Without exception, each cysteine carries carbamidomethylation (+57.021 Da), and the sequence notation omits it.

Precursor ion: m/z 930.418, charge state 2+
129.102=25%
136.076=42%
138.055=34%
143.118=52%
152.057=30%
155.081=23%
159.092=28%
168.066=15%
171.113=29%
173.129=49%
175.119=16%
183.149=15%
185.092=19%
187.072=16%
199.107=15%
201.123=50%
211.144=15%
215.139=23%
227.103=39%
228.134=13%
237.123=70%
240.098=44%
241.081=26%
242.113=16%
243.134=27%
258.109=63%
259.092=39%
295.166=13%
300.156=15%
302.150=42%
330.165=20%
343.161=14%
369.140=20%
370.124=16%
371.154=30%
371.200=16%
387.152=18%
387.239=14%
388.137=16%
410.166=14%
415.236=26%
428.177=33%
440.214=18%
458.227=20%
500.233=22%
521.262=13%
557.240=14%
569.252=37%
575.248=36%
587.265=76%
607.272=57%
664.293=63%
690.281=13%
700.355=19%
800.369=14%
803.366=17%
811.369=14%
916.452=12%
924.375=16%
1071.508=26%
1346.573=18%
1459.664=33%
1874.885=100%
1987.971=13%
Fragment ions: 237.123 is y2 +FA, 607.272 is y6, 664.293 is y7 +G, 811.369 is y8 +F, 201.123 is b2 +SL, 330.165 is b3 +E, 458.227 is b4 +Q, 587.265 is b5 +E, 700.355 is b6 +I, 440.214 is b4-H2O, 569.252 is b5-H2O, 173.129 is a2, 242.113 is GPS internal, 302.150 is FGP internal, 369.140 is EQE-H2O internal, 371.154 is PSGE internal, 387.152 is EQE internal, 500.233 is LEQE internal
Possible identities:
* SLEQEISFDFGPSGEFA (confidence 99%)
Chemical formula: C84H118N18O30; Calculated monoisotopic mass: 1858.8261 Da; Share of listed intensity explained: 36%; Cleavages seen: 9 of 16; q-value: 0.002; Neutral mass: 1858.821 Da; Cleavage: one end was not made by the enzyme

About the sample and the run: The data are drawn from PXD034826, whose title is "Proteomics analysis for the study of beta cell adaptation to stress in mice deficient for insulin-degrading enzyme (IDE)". Sample origin: Mus musculus. Experimental condition: strain: NOD; material: pancreatic islets. Digestion: trypsin. What were the spectra measured on? timsTOF. The peak lists were processed by MaxQuant, which moves fragments of known charge to their 1+ m/z.